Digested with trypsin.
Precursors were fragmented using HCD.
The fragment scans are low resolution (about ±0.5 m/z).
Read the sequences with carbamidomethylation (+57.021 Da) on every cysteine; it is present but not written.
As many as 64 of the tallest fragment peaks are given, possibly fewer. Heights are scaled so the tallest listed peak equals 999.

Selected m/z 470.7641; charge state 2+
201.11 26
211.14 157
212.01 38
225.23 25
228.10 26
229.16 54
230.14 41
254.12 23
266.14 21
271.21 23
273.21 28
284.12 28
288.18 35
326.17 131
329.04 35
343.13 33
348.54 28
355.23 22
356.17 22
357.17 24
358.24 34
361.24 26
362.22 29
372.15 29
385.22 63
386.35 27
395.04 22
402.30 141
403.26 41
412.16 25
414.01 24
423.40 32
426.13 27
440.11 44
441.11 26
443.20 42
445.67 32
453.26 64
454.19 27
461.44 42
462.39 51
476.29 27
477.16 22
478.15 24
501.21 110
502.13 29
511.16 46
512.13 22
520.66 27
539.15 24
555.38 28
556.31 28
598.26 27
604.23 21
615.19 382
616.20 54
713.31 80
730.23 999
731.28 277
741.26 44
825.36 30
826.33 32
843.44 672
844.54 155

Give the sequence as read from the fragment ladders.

Precursor m/z 470.7641, charge 2+, neutral mass 939.514 Da.

y-ion series, C-terminus onward, starting at 19.018 (water plus a proton):
y2 288.18: +269.16 = maybe L/I + R; order not shown
y3 402.30: +114.12 = N
y4 501.21: +98.91 = V
y5 615.19: +113.98 = N
y6 730.23: +115.04 = D
y7 843.44: +113.21 = L/I
What is left from the last y ion to MH+: 97.08 = P

b series, reading in from the N-terminus, initial value a proton (1.007):
b2 211.14: +210.13 = maybe L/I + P; order not shown
b3 326.17: +115.03 = D
b4 440.11: +113.94 = N
b5 539.15: +99.04 = V
What is left from the last b ion to MH+ less water: 383.36 = unidentified residues

Reading, N- to C-terminus: PLDNVN<gap 269.16> (unresolved stretches are given as masses). L stands for leucine or isoleucine, which have the same mass.

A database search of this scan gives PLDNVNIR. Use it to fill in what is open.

269.16: IR, 269.185 by calculation
Whole peptide: calculated 939.514 Da, measured 939.514.

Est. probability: 0.99
Matched peaks: 288.18 is y2 +IR; 402.30 is y3 +N; 501.21 is y4 +V; 615.19 is y5 +N; 730.23 is y6 +D; 843.44 is y7 +L; 211.14 is b2 +PL; 326.17 is b3 +D; 440.11 is b4 +N; 539.15 is b5 +V; 385.22 is y3-NH3; 713.31 is y6-NH3; 403.26 is y3 iso1; 502.13 is y4 iso1; 616.20 is y5 iso1; 731.28 is y6 iso1; 844.54 is y7 iso1